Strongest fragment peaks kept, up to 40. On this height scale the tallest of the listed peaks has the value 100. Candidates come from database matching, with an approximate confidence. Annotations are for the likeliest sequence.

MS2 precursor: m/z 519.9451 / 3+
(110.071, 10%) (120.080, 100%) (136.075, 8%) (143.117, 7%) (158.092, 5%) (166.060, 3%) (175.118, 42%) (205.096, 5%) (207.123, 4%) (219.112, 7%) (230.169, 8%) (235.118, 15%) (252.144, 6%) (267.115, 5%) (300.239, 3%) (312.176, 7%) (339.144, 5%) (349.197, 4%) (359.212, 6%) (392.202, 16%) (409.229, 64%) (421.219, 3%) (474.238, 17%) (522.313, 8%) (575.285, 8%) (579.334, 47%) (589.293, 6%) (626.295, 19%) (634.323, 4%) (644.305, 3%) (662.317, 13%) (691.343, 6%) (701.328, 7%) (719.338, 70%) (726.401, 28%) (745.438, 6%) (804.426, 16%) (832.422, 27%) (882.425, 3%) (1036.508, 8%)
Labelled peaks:
y1 +R	175.12
y2 +H	312.18
y3 +P	409.23
y4 +L	522.31
y5 +G	579.33
y6 +F	726.40
b1 +[TMT6plex]-E	359.21
b2 +D	474.24
b3 +T	575.29
b4 +S	662.32
b5 +G	719.34
b6 +L	832.42
b8 +FG	1036.51
y1-NH3	158.09
y3-NH3	392.20
b4-H2O	644.31
b5-H2O	701.33
a4	634.32
a5	691.34
a6	804.43
int(FG)	205.10
int(PH-CO)	207.12
int(PH)	235.12
Imm-H	110.07
Imm-F	120.08
whole tag	230.17
Top hit: [TMT6plex]-EDTSGLFGLPHR, confident
PTMs: a TMT 6/10/11-plex tag on the N-terminus | Precursor error: -1.0 ppm | Explained intensity: 87% | Source protein: DUF4549 domain-containing protein (NEMVEDRAFT_v1g209013, A7S9W2) | Precursor neutral mass: 1556.813 Da | Residues the ladder does not order: none

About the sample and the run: The origin of the sample is Nematostella vectensis. Peptides were produced with trypsin as the protease. Mass spectrometer used: Q Exactive.